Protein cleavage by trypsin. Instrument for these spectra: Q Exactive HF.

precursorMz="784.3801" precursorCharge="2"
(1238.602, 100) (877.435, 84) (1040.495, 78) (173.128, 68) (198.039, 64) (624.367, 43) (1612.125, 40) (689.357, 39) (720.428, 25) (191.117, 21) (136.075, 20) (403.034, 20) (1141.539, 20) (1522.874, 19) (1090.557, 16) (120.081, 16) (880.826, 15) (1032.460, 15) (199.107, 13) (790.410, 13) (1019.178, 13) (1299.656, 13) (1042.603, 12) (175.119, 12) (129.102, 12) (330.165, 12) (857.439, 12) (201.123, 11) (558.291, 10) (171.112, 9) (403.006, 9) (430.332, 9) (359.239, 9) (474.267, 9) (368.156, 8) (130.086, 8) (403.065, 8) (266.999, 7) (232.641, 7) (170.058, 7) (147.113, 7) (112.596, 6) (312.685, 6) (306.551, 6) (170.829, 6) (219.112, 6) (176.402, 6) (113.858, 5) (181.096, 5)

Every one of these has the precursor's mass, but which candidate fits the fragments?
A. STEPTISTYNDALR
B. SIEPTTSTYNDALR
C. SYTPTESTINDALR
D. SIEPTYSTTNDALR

Candidate D, SIEPTYSTTNDALR.

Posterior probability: 0.99
Explained peaks: 136.075 = immonium Y | 171.112 = PT-CO internal | 173.128 = a(2) | 175.119 = y(1) | 181.096 = PT-H2O internal | 199.107 = PT internal | 201.123 = b(2) | 330.165 = b(3) | 359.239 = y(3) | 474.267 = y(4) | 689.357 = y(6) | 790.410 = y(7) | 877.435 = y(8) | 1040.495 = y(9) | 1141.539 = y(10) | 1238.602 = y(11)